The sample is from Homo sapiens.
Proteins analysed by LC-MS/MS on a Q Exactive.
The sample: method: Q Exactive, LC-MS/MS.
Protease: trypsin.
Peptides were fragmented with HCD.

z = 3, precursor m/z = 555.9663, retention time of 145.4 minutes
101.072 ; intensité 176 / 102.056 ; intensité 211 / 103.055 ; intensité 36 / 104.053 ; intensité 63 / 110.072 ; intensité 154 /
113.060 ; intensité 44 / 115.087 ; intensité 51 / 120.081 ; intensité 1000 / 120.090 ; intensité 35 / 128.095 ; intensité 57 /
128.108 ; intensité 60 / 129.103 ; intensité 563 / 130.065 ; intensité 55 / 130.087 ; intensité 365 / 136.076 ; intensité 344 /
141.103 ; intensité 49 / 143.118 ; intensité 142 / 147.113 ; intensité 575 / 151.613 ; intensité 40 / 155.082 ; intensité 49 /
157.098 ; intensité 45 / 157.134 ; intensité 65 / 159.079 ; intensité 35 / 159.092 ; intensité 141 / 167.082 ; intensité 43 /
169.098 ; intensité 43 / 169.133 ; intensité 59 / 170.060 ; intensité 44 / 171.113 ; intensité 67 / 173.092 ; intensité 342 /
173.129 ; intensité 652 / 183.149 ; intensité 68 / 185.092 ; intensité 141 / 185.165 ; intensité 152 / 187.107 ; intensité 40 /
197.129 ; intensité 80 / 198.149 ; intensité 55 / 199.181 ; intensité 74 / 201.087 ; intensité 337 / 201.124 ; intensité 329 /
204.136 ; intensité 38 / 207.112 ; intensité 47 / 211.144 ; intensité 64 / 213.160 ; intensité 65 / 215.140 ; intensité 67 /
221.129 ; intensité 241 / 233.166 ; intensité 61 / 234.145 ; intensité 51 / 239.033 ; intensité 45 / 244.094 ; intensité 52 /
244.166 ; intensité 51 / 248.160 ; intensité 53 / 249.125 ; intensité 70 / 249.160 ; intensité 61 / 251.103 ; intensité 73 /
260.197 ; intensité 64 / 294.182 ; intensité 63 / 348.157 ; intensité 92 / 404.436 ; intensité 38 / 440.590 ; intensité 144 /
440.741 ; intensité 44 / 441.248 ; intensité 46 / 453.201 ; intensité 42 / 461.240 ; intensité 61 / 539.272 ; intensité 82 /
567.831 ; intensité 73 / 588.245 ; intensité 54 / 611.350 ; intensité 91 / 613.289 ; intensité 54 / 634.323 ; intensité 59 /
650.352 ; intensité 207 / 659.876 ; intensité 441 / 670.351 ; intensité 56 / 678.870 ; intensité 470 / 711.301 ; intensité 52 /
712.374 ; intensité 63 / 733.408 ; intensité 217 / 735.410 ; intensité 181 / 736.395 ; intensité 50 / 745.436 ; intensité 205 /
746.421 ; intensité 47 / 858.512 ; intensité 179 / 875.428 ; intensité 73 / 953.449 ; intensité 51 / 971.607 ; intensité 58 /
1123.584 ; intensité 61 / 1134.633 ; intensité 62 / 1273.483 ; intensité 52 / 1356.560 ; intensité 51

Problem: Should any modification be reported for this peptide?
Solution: Nope.

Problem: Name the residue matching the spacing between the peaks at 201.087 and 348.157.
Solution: The spacing of 147.070 matches phenylalanine (F), whose residue mass is 147.068.

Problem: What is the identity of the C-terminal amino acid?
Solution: The residue is lysine (K).

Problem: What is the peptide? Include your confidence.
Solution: {"AEFPSYLLGGRSGALK": 0.90}

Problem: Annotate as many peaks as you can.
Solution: 102.06 [imm(E)], 120.08 [imm(F)], 129.10 [y1-H2O+], 130.09 [y1-NH3+], 136.08 [imm(Y)], 147.11 [y1+], 173.09 [a2+], 201.09 [b2+], 260.20 [y2+], 348.16 [b3+], 461.24 [internal-PSYL], 567.83 [y11++], 611.35 [y12++], 659.88 [y13++], 733.41 [y14++], 745.44 [y8+], 858.51 [y9+], 971.61 [y10+]

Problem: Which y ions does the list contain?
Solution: y1, y2, y8, y9, y10, y11, y12, y13 and y14.

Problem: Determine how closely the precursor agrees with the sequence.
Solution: The calculated value is m/z 555.9701, and the resulting error is -6.9 ppm.